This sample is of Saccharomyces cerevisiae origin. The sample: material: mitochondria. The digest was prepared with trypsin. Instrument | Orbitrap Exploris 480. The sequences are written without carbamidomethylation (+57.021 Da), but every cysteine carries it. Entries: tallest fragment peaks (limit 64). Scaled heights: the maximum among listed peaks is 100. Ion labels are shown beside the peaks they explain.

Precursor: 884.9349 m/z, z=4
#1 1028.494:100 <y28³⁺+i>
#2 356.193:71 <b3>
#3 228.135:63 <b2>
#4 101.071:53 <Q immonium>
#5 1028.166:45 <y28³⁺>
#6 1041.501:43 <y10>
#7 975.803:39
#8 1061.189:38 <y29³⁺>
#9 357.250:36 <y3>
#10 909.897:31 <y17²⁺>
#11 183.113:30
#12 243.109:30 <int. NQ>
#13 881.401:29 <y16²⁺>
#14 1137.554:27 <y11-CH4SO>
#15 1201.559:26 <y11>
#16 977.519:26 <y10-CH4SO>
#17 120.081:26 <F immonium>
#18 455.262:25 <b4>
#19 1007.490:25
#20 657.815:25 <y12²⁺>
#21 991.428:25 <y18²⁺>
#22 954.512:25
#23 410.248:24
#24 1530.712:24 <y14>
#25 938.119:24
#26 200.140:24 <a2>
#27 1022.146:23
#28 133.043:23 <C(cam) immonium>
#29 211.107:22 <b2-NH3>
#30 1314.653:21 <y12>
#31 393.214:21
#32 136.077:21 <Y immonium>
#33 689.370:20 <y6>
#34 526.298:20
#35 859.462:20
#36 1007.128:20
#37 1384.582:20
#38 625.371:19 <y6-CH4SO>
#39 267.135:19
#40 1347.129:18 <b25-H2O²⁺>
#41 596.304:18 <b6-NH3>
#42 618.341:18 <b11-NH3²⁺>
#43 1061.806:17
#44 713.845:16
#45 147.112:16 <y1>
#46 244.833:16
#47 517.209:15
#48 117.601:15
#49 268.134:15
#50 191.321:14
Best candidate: LNQVSALIQREGVFYGACSELCGTGHANM[+15.9949]PIK (prob. 0.90)
PTMs: oxidation on M29; Chemical formula: C151H242N44O48S3; Calculated mass: 3535.7010 Da; Error: +2.7 ppm; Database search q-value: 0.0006; Source protein: Cytochrome c oxidase subunit 2 (COX2, P00410); Location: 204-235; Species: Saccharomyces cerevisiae